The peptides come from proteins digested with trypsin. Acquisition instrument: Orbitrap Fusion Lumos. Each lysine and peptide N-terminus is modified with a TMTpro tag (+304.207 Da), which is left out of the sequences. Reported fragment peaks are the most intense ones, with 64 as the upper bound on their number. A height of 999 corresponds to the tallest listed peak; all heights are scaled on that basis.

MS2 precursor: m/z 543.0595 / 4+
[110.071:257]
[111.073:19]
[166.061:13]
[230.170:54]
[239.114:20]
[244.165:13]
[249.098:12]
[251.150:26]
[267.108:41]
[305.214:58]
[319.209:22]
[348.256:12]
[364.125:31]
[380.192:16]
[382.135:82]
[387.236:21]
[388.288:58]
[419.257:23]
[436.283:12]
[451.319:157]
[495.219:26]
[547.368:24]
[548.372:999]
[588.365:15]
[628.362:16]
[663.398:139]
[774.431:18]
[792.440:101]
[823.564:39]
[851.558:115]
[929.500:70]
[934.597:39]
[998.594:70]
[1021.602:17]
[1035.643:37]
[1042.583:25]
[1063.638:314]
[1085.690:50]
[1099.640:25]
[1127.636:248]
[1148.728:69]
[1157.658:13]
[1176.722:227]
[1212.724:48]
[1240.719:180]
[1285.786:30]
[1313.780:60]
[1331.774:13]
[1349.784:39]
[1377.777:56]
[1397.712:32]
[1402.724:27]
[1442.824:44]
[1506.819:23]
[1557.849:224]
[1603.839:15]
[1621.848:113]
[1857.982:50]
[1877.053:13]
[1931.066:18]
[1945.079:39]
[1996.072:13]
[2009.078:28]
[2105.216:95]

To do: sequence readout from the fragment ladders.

The precursor is at m/z 543.0595, its charge is 4+, and its neutral mass is 2168.209 Da.

y ions: C-terminus first, starting mass water plus a proton (19.018):
y1 451.319: +432.301 = K(+304.21)
y2 548.372: +97.053 = P
y3 663.398: +115.026 = D
y4 792.440: +129.042 = E
y5 929.500: +137.060 = H
y6 1042.583: +113.083 = L/I
From the last y ion to the intact peptide (MH+): 1126.63 = a stretch that the mass alone does not identify

The b ladder begins at 1.007 (a proton) and is read from the N-terminus:
b1 419.257: +418.250 = N with the terminal +304.21
b2 851.558: +432.301 = K(+304.21)
b3 998.594: +147.036 = M(+15.99)
b4 1127.636: +129.042 = E
b5 1240.719: +113.083 = L/I
b6 1377.777: +137.058 = H
b7 1506.819: +129.042 = E
b8 1621.848: +115.029 = D
Interval from the last b ion to the full peptide (MH+ less H2O): 529.36 = possibly K(+304.21) + P (order not shown)

The matched sequence, NKM[+15.9949]EIHEDPK, has a theoretical mass of 2168.208 Da. These steps cannot tell L from I.

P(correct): 99%
Labelled peaks: 548.372 -> y2 | 1063.638 -> b4-CH4SO | 110.071 -> immonium H | 1127.636 -> b4 | 1176.722 -> b5-CH4SO | 1557.849 -> b8-CH4SO | 1240.719 -> b5 | 451.319 -> y1 | 663.398 -> y3 | 851.558 -> b2 | 1621.848 -> b8 | 792.440 -> y4 | 382.135 -> internal HED | 929.500 -> y5 | 998.594 -> b3 | 1313.780 -> b6-CH4SO | 305.214 -> cleaved tag | 1377.777 -> b6 | 1212.724 -> a5 | 1442.824 -> b7-CH4SO | 267.108 -> internal HE | 823.564 -> a2 | 934.597 -> b3-CH4SO | 1349.784 -> a6 | 364.125 -> internal HED-H2O | 251.150 -> internal IH | 495.219 -> internal IHED | 1042.583 -> y6 | 1099.640 -> a4 | 1506.819 -> b7 | 419.257 -> b1 | 239.114 -> internal HE-CO | 111.073 -> immonium H 13C | 774.431 -> y4-H2O | 380.192 -> internal EIH | 1603.839 -> b8-H2O | 249.098 -> internal HE-H2O